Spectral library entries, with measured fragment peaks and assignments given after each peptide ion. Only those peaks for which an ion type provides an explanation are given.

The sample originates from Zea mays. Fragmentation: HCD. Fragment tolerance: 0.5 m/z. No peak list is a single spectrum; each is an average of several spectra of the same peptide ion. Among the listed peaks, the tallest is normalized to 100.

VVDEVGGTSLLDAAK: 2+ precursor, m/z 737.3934
147.10 10 y1
171.16 44 a2
199.14 23 b2
201.19 4 y2-NH3
218.20 6 y2
289.28 11 y3
314.22 26 b3
404.29 17 y4
415.39 12 a4
425.36 6 b4-H2O
443.26 32 b4
444.20 8 b4 M+1
514.38 5 a5
517.37 12 y5
542.45 5 b5
630.45 8 y6
717.49 13 y7
718.51 4 y7 M+1
728.64 5 precursor-H2O++
818.56 8 y8
875.60 20 y9
876.58 9 y9 M+1
914.58 9 y10-H2O
932.62 100 y10
933.63 31 y10 M+1
1031.69 33 y11
1032.63 13 y11 M+1
1160.67 8 y12
1161.67 5 y12 M+1
1275.72 31 y13
1276.71 17 y13 M+1
Confidence: 99%

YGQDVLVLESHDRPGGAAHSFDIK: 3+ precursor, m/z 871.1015
135.95 36 imm(Y)
147.15 12 y1
221.18 9 b2
260.17 20 y2
349.23 13 b3
464.26 26 b4
535.32 13 a5
563.30 11 b5
609.46 10 y5
628.58 8 y12++
668.54 8 b19+++
676.44 9 b6
775.56 7 b7
798.17 31 y15++
862.74 31 b16++ or y16++
919.18 79 y17++
959.71 9 y18-H2O++
968.74 68 y18++
1002.67 15 y10
1025.26 100 y19++
1074.86 30 y20++
1099.63 8 y11
1132.32 35 y21++
1176.79 13 b22++
1224.86 13 y23++
1255.68 9 y12
Confidence: 99%

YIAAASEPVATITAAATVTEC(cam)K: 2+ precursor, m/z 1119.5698
249.19 30 a2
419.32 23 b4
462.36 14 a5
490.37 13 b5
537.34 28 y4
636.44 18 y5
808.45 24 y7
879.53 30 y8
950.54 25 y9
1051.61 38 y10
1164.73 15 y11
1248.79 10 y12-NH3
1265.72 24 y12
1266.74 12 y12 M+1
1532.91 100 y15
1533.90 65 y15 M+1
1661.93 10 y16
1748.93 14 y17
1749.93 12 y17 M+1
Confidence: 99%

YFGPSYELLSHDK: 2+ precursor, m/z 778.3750
120.21 15 imm(F)
129.17 32 y1-H2O
147.08 28 y1
262.21 37 y2
283.13 100 a2
311.17 31 b2
399.20 33 y3
486.24 60 y4
487.32 19 y4 M+1
534.31 17 b5-H2O
594.99 32 y10++
599.37 38 y5
600.38 16 y5 M+1
623.54 74 y11++
712.40 39 y6
713.49 20 y6 M+1
841.45 58 y7
842.49 24 y7 M+1
1004.59 47 y8
1005.58 17 y8 M+1
1091.61 35 y9
1092.58 20 y9 M+1
1188.65 27 y10
1189.65 20 y10 M+1
1245.64 86 y11
1246.63 37 y11 M+1
Confidence: 99%

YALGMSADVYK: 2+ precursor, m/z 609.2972
147.13 28 y1
207.15 95 a2
292.20 8 y2-H2O
682.46 42 y6
813.47 30 y7
814.43 9 y7 M+1
870.50 100 y8
871.49 28 y8 M+1
983.57 65 y9
984.56 22 y9 M+1
Confidence: 99%

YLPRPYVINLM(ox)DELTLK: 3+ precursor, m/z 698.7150
249.21 100 a2
260.26 16 y2
474.44 18 y4
585.48 19 y5-H2O
718.53 36 y6
865.56 38 y7
866.57 14 y7 M+1
889.59 86 b7
890.58 36 b7 M+1
909.80 65 y15++
974.67 23 b16++
978.61 18 y8
979.57 7 y8 M+1
1002.66 29 b8
1003.68 16 b8 M+1
1092.63 19 y9
1093.63 8 y9 M+1
1116.71 36 b9
Confidence: 99%